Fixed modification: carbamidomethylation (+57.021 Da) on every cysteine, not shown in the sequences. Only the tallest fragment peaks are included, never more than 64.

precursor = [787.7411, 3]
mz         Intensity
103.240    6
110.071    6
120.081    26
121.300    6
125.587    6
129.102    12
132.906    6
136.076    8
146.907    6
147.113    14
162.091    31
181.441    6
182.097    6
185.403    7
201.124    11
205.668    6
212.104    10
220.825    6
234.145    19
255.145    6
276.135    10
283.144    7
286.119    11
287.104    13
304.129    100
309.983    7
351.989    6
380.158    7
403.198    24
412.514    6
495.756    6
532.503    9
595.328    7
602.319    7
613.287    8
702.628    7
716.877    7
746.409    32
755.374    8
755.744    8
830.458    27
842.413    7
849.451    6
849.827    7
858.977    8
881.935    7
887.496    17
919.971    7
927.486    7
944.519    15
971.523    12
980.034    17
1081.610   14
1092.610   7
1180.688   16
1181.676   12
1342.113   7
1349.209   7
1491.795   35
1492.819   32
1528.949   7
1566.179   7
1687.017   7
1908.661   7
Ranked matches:
#1 (ac)-FNVANGGPAPDVVSDKIYQISK [90%]
Modifications: acetylation on the N-terminus; Calculated mass: 2360.2012 Da; Error: +0.1 ppm; Cleavages seen: 8 of 21; Precursor neutral mass: 2360.201 Da
Peaks accounted for: b2 (304.129); y13 (1491.795); y13²⁺ (746.409); a1 (162.091); y15²⁺ (830.458); imm(F) (120.081); b3 (403.198); y2 (234.145); y1 (147.113); y9 (1081.610); b2-NH3 (287.104); y1-H2O (129.102); int IS (201.124); b2-H2O (286.119); a2 (276.135); int GGP (212.104); imm(Y) (136.076); int PDVVSD (613.287); y16²⁺ (858.977)

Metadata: Sample species: Homo sapiens. Digestion enzyme: trypsin. Fragmentation by HCD.